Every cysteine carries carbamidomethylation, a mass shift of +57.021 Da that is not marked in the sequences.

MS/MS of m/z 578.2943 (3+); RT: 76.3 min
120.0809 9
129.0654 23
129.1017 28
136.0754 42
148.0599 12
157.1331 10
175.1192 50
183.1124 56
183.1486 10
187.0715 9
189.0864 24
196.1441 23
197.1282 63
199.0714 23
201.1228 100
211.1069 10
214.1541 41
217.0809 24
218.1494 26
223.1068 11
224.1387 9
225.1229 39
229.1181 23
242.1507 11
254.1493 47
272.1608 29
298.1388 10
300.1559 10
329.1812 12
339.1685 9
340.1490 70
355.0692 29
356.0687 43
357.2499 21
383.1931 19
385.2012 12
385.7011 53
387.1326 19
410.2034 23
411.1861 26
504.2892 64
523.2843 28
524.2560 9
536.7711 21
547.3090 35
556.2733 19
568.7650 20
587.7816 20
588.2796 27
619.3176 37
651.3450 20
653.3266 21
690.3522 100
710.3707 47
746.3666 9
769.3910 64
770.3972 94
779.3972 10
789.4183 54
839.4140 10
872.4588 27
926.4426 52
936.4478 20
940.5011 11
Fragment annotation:
690.3522,y6
340.1490,b3-NH3
504.2892,y4
789.4183,y7
926.4426,b8-H2O
175.1192,y1
214.1541,a2
225.1229,b2-NH3
619.3176,y5
523.2843,b5-H2O
588.2796,y10-NH3++
872.4588,y8-CH4SO
411.1861,b4-NH3
410.2034,b4-H2O
653.3266,y11++
587.7816,y10-H2O++
651.3450,b6-H2O
936.4478,y8
329.1812,a3
242.1507,b2
300.1559,internal-LDA
779.3972,b7-H2O
524.2560,y9-NH3++
224.1387,b2-H2O
746.3666,y13++
339.1685,b3-H2O
Hits:
- QLDALQQM(ox)VADSNKR [99%]
Mods: oxidation on M8
Molecular formula: C70H121N23O26S
Theoretical neutral mass: 1731.8574 Da
Error: +2.1 ppm
Bond coverage: 8 of 14
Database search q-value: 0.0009
Measured neutral mass: 1731.861 Da
Cleavage: one end was not made by the enzyme

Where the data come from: Conditions of this sample: organism: cyanobacterial consortium (Candidatus Phormidium alkaliphilum with heterotrophic bacteria); material: cell pellet; treatment: 13C-bicarbonate (2% 13C); setting: stirred photobioreactor, 16:8 h light:dark. The peptides result from digestion with trypsin. Spectra were acquired by HCD fragmentation; the instrument was Q Exactive.